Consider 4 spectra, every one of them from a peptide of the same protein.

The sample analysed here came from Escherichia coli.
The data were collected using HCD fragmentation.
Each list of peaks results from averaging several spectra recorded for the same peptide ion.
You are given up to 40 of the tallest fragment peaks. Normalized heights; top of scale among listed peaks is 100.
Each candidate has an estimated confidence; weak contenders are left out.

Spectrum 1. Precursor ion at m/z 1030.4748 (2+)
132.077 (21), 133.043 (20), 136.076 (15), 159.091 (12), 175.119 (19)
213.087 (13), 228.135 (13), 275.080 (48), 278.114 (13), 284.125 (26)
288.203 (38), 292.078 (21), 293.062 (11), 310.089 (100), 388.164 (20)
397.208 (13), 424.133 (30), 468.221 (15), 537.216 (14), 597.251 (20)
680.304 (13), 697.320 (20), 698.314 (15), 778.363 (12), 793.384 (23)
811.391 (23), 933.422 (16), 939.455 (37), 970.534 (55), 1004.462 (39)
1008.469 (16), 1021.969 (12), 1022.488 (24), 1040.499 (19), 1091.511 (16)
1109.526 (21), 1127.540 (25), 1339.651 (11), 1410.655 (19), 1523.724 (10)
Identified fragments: 133.04 imm C(cam), 213.09 internal PD, 228.14 internal LN, 275.08 internal NC(cam), 284.13 internal PDA, 292.08 y2-H2O, 310.09 y2, 388.16 internal LNC(cam), 397.21 internal PDAI, 424.13 y3, 468.22 b4, 537.22 y4, 597.25 b5, 680.30 b6-H2O, 697.32 b13-NH3++, 698.31 b6, 793.38 b7-H2O, 811.39 b7, 933.42 y8, 939.46 b8, 1021.97 prec-NH3++, 1022.49 b9-H2O, 1040.50 b9, 1109.53 b10-H2O, 1127.54 b10, 1410.66 b13, 1523.72 b14
Candidates, best first:
1. TTHQETLQTSPDAILNC(cam)M: firm, 99%

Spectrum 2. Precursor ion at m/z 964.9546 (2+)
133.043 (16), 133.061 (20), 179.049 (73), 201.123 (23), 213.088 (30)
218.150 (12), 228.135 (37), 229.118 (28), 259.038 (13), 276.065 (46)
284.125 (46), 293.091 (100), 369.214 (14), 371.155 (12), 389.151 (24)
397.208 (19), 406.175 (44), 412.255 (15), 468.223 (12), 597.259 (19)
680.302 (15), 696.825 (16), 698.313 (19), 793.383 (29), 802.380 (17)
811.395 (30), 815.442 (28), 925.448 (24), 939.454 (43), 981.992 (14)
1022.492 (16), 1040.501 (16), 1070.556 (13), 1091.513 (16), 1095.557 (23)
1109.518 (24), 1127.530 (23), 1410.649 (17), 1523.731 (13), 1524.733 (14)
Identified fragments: 133.04 imm C(cam), 179.05 y1, 213.09 internal PD, 228.14 internal LN, 276.07 y2-NH3, 284.13 internal PDA, 293.09 y2, 371.16 internal SPDA, 389.15 y3-NH3, 397.21 internal PDAI, 406.18 y3, 412.26 internal AILN, 468.22 b4, 597.26 b5, 680.30 b6-H2O, 696.83 b13-H2O++, 698.31 b6, 793.38 b7-H2O, 802.38 y7, 811.40 b7, 939.45 b8, 1022.49 b9-H2O, 1040.50 b9, 1109.52 b10-H2O, 1127.53 b10, 1410.65 b13, 1523.73 b14, 1524.73 b14 13C
Candidates, best first:
1. TTHQETLQTSPDAILNC(cam): firm, 99%

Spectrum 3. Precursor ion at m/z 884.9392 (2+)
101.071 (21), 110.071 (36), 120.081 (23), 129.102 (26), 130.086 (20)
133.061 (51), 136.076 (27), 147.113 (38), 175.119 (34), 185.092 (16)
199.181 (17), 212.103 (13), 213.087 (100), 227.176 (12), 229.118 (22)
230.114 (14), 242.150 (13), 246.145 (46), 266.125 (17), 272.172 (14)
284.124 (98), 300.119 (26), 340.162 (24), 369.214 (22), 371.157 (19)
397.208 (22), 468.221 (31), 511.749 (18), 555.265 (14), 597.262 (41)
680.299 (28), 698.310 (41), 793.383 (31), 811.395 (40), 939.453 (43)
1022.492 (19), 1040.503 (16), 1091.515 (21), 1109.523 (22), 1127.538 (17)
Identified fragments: 101.07 imm Q, 110.07 imm H, 133.06 y1, 185.09 b2-H2O, 199.18 internal IL-CO, 212.10 internal QT-H2O, 213.09 internal PD, 227.18 internal IL, 229.12 y2-NH3, 230.11 internal QT, 242.15 internal LQ, 246.15 y2, 266.13 internal HQ, 284.12 internal PDA, 300.12 internal SPD, 340.16 b3, 371.16 internal SPDA, 397.21 internal PDAI, 468.22 b4, 511.75 b9-H2O++, 555.27 b10-H2O++, 597.26 b5, 680.30 b6-H2O, 698.31 b6, 793.38 b7-H2O, 811.40 b7, 939.45 b8, 1022.49 b9-H2O, 1040.50 b9, 1109.52 b10-H2O, 1127.54 b10
Candidates, best first:
1. TTHQETLQTSPDAILN: firm, 99%

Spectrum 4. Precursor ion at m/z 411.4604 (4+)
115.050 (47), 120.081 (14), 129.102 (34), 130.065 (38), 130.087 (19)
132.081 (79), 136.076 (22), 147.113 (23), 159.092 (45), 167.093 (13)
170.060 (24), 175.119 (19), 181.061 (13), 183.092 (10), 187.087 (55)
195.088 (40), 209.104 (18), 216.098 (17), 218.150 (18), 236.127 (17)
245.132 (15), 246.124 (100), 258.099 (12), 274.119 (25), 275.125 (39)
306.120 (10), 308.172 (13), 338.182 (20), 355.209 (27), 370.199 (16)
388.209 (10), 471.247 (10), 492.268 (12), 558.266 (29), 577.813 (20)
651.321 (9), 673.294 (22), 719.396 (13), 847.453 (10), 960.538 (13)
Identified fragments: 129.10 y1-H2O, 130.09 y1-NH3, 147.11 y1, 159.09 imm W, 218.15 y2, 246.12 a2, 274.12 b2, 308.17 internal GHL, 338.18 y3-NH3, 355.21 y3, 492.27 y4, 577.81 y10++, 719.40 y6, 847.45 y7, 960.54 y8
Candidates, best first:
1. SWSQGHLQINHHAK: firm, 99%

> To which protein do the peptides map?
Hydroxycarboxylate dehydrogenase B (hcxB, P30178).

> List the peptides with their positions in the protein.
SWSQGHLQINHHAK (59-72), TTHQETLQTSPDAILN (255-270), TTHQETLQTSPDAILNC (255-271), TTHQETLQTSPDAILNCM (255-272).

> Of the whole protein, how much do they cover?
A total of 32 of 361 residues (9%).